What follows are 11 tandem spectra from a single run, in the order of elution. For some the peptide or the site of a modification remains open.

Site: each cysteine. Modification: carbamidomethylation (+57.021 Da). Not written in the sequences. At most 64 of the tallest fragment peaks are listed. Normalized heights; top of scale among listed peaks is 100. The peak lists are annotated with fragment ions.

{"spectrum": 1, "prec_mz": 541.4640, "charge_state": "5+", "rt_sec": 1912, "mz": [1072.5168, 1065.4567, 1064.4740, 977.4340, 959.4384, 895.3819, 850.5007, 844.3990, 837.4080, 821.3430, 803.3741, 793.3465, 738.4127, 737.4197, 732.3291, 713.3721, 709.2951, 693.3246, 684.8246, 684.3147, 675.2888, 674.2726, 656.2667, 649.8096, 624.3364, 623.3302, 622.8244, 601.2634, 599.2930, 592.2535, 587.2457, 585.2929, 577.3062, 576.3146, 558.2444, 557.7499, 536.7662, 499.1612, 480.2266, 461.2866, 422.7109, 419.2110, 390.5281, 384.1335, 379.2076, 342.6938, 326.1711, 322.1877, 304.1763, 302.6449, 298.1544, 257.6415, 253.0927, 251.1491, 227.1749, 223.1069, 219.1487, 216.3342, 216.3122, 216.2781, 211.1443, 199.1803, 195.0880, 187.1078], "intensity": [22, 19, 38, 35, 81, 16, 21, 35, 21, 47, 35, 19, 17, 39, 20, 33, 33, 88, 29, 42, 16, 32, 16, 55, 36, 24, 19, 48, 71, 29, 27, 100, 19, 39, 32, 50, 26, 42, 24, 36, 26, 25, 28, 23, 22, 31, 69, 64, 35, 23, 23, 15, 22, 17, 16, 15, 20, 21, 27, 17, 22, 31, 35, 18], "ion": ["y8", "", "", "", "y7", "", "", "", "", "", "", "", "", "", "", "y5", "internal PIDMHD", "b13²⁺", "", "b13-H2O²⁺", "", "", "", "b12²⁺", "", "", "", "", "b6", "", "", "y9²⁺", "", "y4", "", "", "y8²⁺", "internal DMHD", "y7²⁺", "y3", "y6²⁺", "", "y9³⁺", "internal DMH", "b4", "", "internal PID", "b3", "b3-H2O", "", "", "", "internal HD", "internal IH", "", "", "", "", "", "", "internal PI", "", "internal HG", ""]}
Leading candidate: AIHGYGLGEREDSFPIDMHDWKK via the M+2 peak 0.99
Chemical formula: C121H177N33O36S
Share of listed intensity explained: 51%
From protein: Lysosomal alpha glucosidase (EmuJ_000141000, A0A077RD32)
Position in protein: 212-234
Protein's organism: Echinococcus multilocularis
Order not fixed by the main ion series: A1-H3, Y5-G6, L7-D12, W21-K23

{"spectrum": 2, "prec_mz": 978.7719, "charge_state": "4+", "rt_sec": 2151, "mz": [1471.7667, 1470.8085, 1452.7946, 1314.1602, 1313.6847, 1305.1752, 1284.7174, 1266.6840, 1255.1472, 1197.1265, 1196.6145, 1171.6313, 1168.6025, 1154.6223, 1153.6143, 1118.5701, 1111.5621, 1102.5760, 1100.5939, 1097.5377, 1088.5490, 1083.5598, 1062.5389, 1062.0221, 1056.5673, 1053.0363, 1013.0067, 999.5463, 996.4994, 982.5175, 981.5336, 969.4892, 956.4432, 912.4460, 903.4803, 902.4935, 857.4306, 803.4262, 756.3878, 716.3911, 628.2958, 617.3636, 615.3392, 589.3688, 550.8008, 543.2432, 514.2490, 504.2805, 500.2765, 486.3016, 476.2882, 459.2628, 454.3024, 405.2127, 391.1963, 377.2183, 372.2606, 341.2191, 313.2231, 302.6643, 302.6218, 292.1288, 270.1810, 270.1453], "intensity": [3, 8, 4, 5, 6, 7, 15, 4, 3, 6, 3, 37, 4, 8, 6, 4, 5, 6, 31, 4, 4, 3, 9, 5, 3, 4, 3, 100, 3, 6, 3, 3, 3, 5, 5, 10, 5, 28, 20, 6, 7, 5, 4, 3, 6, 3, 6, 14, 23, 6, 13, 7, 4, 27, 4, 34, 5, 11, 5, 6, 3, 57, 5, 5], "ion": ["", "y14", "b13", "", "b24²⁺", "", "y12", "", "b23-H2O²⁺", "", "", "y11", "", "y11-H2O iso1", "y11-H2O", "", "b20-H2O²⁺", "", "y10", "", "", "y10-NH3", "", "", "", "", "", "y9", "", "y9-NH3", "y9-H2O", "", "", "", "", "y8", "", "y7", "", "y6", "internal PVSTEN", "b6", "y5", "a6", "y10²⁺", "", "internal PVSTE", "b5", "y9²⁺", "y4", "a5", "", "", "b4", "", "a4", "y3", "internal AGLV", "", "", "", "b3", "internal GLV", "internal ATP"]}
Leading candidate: YAGLVLSVNEIHRDDNDKISSISVIATPVSTENKPK via the M+2 peak 0.85; else something else 0.15
Chemical formula: C170H281N47O58
Share of listed intensity explained: 77%
From protein: glutamine--tRNA ligase (EmuJ_000248300, A0A087W1R7)
Position in protein: 428-463
Protein's organism: Echinococcus multilocularis
Order not fixed by the main ion series: Y1-G3, S7-R13, D14-I22, S23-V24, K34-K36

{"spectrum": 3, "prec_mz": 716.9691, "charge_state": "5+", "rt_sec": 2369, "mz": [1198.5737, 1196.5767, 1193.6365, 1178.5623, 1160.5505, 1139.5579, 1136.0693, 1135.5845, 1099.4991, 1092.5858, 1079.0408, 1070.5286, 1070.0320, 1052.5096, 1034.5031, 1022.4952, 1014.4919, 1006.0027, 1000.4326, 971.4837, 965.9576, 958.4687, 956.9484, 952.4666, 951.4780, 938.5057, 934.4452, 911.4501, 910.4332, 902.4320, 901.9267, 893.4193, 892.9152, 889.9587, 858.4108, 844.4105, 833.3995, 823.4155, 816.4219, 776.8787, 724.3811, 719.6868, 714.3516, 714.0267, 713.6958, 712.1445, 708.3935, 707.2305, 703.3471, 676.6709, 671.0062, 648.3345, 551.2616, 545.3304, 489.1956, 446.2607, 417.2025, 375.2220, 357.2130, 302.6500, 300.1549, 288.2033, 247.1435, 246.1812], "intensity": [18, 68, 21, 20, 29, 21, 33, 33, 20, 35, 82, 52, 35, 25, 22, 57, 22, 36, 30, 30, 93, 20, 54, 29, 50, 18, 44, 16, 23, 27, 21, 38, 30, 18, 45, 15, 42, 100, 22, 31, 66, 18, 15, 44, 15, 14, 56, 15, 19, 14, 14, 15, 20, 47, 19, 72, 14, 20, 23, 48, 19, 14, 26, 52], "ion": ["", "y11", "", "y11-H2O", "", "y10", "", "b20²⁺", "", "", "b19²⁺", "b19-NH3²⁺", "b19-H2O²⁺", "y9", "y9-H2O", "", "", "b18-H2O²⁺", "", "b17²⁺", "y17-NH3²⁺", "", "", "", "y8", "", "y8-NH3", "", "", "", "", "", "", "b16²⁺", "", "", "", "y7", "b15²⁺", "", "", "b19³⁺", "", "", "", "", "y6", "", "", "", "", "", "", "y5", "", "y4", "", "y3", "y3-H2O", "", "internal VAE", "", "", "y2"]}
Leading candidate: LIGTASTTKHENLHQFYSQLIGSTQDYVAEVK via the M+2 peak 0.90
Chemical formula: C159H248N42O52
Share of listed intensity explained: 50%
From protein: Synaptic vesicle membrane protein VAT 1 (EmuJ_000935200, A0A068YH49)
Position in protein: 228-259
Protein's organism: Echinococcus multilocularis
Order not fixed by the main ion series: L1-Q15, S18-Q19, V31-K32

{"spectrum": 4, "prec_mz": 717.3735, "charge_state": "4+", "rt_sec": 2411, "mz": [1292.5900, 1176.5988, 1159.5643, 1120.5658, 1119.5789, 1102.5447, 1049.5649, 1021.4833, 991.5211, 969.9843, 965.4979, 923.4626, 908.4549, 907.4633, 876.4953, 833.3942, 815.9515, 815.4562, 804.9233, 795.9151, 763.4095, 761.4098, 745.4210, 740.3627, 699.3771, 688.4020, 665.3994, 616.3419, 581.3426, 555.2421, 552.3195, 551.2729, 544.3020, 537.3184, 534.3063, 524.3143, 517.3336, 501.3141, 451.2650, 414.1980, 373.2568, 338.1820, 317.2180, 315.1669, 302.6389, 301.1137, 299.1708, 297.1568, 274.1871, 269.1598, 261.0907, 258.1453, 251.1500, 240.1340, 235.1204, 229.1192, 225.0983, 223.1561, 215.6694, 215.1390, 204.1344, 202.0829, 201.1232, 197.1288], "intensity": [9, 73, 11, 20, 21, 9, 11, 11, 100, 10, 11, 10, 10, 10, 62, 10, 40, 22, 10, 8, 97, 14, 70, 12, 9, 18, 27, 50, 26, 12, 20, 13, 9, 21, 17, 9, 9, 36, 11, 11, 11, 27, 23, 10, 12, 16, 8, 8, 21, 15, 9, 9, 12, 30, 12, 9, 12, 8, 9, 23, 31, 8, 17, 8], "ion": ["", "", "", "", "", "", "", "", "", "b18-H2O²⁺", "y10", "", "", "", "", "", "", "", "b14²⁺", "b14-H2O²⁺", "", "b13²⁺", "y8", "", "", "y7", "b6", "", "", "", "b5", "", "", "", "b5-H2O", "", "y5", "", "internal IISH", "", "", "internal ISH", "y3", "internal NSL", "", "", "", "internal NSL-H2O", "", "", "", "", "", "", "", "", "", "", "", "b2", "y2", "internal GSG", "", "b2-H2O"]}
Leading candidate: TIISHIPDDRLIM[Oxidation]SFGSGYGGNSLLGK via the M+2 peak 0.90
Chemical formula: C126H202N34O40S
Share of listed intensity explained: 28%
Order not fixed by the main ion series: T1-I2, I3-H5, P7-M13, F15-S17, G18-Y19, G21-N22, S23-L24, G26-K27

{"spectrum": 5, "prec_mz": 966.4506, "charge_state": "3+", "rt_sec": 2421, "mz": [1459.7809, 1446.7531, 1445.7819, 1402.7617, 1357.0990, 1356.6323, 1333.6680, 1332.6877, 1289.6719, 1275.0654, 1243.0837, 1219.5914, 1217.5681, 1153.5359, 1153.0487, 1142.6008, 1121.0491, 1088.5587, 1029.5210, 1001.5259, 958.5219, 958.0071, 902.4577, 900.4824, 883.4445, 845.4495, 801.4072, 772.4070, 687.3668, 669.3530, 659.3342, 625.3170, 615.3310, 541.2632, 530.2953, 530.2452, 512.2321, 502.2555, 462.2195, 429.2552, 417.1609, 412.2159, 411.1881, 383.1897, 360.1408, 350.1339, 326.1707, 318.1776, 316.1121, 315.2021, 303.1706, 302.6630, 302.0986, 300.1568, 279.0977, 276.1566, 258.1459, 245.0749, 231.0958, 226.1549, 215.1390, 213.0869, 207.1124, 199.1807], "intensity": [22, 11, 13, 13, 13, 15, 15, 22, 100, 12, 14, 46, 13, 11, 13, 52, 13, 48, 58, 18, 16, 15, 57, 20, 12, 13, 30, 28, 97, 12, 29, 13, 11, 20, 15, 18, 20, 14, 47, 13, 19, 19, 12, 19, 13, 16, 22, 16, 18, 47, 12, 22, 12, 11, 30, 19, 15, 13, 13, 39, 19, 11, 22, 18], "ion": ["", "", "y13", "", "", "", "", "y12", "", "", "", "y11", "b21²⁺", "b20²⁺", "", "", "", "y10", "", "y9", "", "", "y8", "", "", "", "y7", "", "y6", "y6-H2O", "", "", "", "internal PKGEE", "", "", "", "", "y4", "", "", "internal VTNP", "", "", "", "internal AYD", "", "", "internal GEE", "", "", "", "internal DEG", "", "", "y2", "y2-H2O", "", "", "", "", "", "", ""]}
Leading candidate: IAYDEGWM[Oxidation]AEHMLIMSVTNPKGEEK via the M+2 peak 0.55; else IAYDEGWMAEHM[Oxidation]LIMSVTNPKGEEK via the M+2 peak 0.35
Positional isomers that this scan does not fully resolve.

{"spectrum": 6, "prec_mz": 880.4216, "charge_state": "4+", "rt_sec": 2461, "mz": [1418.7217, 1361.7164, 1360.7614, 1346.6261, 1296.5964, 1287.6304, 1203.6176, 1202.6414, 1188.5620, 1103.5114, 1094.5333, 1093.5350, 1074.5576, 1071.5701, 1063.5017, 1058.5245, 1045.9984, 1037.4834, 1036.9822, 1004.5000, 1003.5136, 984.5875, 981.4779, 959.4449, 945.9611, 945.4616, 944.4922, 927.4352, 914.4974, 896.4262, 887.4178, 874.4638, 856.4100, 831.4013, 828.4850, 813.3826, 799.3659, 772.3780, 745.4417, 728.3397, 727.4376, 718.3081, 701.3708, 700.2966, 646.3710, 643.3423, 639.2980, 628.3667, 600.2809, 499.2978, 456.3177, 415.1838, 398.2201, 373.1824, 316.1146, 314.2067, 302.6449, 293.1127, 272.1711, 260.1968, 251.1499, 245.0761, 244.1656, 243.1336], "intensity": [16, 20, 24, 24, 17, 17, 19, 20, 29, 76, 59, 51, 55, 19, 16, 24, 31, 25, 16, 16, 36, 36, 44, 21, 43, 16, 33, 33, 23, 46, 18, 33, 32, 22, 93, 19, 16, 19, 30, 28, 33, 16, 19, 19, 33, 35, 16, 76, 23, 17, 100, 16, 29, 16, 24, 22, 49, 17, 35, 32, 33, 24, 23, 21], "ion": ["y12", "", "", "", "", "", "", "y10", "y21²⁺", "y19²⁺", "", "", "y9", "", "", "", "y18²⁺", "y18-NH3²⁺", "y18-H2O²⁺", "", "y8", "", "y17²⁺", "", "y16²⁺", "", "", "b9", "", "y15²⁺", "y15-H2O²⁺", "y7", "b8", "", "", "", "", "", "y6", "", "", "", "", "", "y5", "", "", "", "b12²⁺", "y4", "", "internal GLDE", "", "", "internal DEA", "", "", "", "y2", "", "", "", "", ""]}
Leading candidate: KPSTNAEQATNGLDEAVEEN[Deamidated]SEKAEEVFNLPR via the M+1 peak 0.90
Chemical formula: C147H233N41O59
Share of listed intensity explained: 38%
From protein: Mitochondrial import receptor subunit tom70 (EmuJ_001104500, A0A068YET1)
Position in protein: 223-254
Protein's organism: Echinococcus multilocularis
Order not fixed by the main ion series: K1-Q8, T10-N11, E18-N20, S21-E22, N29-L30, P31-R32

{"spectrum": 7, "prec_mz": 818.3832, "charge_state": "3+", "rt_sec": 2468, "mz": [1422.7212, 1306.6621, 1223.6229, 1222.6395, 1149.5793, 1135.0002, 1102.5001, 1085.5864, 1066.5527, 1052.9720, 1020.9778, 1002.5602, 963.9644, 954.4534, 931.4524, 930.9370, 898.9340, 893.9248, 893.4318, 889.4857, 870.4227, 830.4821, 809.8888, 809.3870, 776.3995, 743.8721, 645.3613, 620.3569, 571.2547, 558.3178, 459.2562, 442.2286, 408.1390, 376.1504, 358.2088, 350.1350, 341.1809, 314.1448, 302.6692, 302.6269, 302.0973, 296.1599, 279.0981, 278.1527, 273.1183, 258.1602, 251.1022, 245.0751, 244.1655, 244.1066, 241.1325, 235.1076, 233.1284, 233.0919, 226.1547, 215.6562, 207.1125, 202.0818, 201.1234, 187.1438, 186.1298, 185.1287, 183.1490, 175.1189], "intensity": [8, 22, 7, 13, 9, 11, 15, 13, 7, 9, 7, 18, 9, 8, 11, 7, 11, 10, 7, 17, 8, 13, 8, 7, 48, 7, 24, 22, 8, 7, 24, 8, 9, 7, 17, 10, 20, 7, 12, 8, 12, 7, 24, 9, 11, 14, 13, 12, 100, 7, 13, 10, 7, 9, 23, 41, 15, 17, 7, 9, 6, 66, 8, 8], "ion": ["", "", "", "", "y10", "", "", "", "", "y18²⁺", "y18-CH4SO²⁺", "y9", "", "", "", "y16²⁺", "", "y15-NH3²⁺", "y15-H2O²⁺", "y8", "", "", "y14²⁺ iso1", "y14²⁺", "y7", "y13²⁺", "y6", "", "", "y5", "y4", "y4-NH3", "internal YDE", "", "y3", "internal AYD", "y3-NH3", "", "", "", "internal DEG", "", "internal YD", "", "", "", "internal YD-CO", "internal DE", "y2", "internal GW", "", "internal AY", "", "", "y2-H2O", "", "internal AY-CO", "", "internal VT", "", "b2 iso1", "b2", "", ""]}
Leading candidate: IAYDEGWMAEHM[Oxidation]LIMSVTNPK via the M+1 peak 0.90; else IAYDEGWM[Oxidation]AEHMLIMSVTNPK via the M+1 peak 0.05
Positional isomers that this scan does not fully resolve.
Chemical formula: C108H166N26O33S3
Share of listed intensity explained: 61%
Order not fixed by the main ion series: I1-A2, D4-E5, G6-W7, A9-H11, P20-K21

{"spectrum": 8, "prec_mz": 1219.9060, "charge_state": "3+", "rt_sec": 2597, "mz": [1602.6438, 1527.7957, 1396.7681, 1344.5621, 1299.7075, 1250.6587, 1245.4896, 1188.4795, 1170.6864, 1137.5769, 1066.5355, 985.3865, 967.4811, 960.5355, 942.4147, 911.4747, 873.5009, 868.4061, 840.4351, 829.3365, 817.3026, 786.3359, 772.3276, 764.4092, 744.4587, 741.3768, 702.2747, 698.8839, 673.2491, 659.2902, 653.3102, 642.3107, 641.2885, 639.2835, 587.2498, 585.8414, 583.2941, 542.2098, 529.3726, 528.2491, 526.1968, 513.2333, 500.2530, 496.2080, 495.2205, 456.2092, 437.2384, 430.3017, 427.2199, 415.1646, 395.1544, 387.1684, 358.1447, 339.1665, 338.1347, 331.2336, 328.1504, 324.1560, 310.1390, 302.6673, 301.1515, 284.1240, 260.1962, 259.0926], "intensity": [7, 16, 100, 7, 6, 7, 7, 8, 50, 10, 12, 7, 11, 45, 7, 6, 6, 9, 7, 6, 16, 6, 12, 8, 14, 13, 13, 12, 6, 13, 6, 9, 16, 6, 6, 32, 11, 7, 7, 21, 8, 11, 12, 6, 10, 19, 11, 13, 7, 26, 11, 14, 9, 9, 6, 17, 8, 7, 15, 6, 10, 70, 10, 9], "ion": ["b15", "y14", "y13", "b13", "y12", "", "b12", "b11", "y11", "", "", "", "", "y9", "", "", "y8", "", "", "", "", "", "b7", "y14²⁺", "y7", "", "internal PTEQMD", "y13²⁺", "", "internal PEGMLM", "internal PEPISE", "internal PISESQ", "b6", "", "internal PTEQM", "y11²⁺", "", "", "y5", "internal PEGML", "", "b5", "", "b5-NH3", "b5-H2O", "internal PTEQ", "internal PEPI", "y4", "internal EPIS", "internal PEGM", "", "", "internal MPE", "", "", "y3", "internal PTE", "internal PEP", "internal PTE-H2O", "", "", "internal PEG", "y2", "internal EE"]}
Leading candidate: ANPTEQMDDSVGVEEPEGMLMPEPISESQVVALK via the M+1 peak 0.99
Chemical formula: C154H250N38O58S3
Share of listed intensity explained: 75%
From protein: Calpain A (EmuJ_000911200, A0A068Y9K5)
Position in protein: 571-604
Protein's organism: Echinococcus multilocularis
Order not fixed by the main ion series: A1-E5, D8-V11, P16-L20, P24-I25, S28-Q29, L33-K34

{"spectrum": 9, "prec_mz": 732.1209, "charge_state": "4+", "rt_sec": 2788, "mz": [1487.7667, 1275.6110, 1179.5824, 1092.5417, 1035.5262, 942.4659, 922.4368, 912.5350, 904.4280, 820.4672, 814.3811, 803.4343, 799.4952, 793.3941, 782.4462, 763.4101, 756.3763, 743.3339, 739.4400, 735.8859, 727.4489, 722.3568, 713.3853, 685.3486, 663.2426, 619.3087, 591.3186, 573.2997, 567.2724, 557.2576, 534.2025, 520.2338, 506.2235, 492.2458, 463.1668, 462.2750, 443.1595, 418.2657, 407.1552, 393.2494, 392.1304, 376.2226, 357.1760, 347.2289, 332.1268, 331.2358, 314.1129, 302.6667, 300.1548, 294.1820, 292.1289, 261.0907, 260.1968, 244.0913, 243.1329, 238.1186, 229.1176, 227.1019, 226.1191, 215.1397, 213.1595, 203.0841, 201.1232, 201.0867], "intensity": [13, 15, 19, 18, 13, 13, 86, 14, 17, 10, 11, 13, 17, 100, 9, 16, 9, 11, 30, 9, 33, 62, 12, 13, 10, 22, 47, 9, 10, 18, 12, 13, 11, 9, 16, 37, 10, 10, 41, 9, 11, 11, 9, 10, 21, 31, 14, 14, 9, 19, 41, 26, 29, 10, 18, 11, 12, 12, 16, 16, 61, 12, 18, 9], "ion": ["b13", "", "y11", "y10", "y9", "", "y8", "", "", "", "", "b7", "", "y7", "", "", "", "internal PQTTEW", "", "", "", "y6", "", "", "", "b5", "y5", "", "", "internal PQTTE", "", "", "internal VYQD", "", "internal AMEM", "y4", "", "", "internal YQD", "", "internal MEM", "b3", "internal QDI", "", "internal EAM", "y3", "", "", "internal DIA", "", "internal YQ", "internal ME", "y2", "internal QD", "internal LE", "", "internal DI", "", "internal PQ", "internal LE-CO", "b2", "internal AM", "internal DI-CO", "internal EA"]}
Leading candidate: IVYQDIAKPQTTEWASGLEAMEMALK via the M+2 peak 0.99
Chemical formula: C130H207N31O41S2
Share of listed intensity explained: 69%
From protein: Ferritin (EmuJ_000382200, A0A068Y3H6)
Position in protein: 76-101
Protein's organism: Echinococcus multilocularis
Order not fixed by the main ion series: I1-V2, Q4-D5, I6-A7, K8-E13, W14-A15, L25-K26

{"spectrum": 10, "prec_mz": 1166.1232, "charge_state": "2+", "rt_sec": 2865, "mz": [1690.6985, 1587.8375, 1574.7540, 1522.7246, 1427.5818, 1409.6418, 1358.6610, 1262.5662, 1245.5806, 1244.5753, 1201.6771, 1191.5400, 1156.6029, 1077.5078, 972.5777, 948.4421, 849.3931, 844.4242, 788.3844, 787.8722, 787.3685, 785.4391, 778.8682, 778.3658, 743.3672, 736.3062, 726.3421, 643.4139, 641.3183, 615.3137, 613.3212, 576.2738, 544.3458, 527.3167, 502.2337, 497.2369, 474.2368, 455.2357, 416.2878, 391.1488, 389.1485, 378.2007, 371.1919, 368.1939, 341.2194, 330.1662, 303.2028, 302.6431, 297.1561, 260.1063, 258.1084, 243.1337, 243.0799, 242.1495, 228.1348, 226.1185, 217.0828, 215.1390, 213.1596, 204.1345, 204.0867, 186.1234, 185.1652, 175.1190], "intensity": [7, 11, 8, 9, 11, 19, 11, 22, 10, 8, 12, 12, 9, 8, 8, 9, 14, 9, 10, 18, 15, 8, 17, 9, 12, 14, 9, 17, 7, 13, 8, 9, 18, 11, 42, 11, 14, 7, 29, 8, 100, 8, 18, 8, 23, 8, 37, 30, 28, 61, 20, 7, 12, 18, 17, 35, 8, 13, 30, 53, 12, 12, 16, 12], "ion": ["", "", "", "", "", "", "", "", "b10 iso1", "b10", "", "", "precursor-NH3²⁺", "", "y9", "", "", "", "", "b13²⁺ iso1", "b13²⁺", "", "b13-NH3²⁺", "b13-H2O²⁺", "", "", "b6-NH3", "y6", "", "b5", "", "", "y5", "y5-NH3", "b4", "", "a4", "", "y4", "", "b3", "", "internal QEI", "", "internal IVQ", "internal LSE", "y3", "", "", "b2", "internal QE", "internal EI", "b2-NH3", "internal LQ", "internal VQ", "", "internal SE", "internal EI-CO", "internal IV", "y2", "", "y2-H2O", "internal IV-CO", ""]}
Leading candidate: MQEILQEEKDLSEIVQLVGK via the M+2 peak 0.99
Chemical formula: C101H173N25O35S
Share of listed intensity explained: 64%
From protein: H(+)-transporting two-sector ATPase (EmuJ_000183100, A0A087W0E8)
Position in protein: 482-501
Protein's organism: Echinococcus multilocularis
Order not fixed by the main ion series: M1-Q2, Q6-D10, S12-E13, G19-K20

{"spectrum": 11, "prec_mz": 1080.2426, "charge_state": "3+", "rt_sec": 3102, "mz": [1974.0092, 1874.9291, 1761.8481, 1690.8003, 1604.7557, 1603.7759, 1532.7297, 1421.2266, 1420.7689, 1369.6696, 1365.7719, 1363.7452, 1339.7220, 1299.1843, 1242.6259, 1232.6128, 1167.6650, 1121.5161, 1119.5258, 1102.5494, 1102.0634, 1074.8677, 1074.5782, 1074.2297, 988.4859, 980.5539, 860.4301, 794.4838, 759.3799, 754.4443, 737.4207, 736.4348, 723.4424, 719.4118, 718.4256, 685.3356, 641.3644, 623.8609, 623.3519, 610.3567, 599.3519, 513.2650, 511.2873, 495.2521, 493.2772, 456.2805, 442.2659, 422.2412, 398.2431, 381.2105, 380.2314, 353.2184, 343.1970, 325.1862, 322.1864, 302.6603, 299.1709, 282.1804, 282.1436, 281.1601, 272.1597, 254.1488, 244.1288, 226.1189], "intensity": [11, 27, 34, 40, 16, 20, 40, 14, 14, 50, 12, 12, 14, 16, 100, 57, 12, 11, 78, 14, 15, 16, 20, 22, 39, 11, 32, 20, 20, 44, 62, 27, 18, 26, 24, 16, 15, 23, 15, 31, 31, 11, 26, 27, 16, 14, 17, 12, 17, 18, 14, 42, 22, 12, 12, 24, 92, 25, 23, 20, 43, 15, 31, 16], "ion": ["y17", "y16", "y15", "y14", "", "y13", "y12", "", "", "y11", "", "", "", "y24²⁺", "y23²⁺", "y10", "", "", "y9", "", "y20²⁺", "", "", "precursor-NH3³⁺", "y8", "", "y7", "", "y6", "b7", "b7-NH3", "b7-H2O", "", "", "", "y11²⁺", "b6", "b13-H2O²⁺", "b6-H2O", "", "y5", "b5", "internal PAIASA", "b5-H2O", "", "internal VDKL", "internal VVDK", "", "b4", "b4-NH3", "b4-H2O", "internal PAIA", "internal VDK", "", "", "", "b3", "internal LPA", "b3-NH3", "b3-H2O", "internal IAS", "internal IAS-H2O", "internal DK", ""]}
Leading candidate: QAVVDKLPAIASAVLASAYHLMQTCPEVVR via the M+1 peak 0.99
Chemical formula: C143H237N39O42S2
Share of listed intensity explained: 77%
From protein: Coatomer subunit gamma (EmuJ_000129600, A0A087VZ69)
Position in protein: 146-175
Protein's organism: Echinococcus multilocularis
Order not fixed by the main ion series: Q1-V3, P8-I10, A11-A13, P26-R30

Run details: Derived from Echinococcus multilocularis. Protease for the digest: trypsin. Fragmentation type: HCD.